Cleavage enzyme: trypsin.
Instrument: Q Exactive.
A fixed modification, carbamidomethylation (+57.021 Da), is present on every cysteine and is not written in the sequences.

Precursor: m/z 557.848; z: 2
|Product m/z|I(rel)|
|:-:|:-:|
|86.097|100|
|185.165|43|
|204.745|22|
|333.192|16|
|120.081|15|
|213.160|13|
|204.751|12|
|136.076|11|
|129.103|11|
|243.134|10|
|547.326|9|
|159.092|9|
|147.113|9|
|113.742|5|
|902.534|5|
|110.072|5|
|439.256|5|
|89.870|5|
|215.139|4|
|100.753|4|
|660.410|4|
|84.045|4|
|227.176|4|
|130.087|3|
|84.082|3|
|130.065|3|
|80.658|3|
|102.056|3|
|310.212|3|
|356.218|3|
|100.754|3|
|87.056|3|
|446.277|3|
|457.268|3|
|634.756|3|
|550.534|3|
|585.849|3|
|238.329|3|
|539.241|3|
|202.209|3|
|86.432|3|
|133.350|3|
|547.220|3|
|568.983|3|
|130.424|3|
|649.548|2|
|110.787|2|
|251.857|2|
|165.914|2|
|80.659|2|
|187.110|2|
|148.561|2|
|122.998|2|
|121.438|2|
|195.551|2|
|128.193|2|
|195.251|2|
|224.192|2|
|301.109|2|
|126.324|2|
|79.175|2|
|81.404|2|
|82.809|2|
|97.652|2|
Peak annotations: 147.113 [y1], 333.192 [y2], 446.277 [y3], 547.326 [y4], 660.410 [y5], 902.534 [y7], 213.160 [b2], 129.103 [y1-H2O], 130.087 [y1-NH3], 185.165 [a2], 215.139 [int. IT], 227.176 [int. LI], 243.134 [int. LE], 356.218 [int. LEL], 457.268 [int. ELIT], 84.045 [immonium E-H2O], 84.082 [immonium K-NH3], 86.097 [immonium L/I], 102.056 [immonium E], 159.092 [immonium W]
Rank 1: VLELITIWK
Probability: 0.99
Competing matches: none found
Modified residues: none | Elemental formula: C55H91N11O13 | Calculated monoisotopic mass: 1113.6798 Da | Cleavages seen: 6 of 8 | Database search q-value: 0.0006 | Stretches of unproven order: V1-L2, E3-L4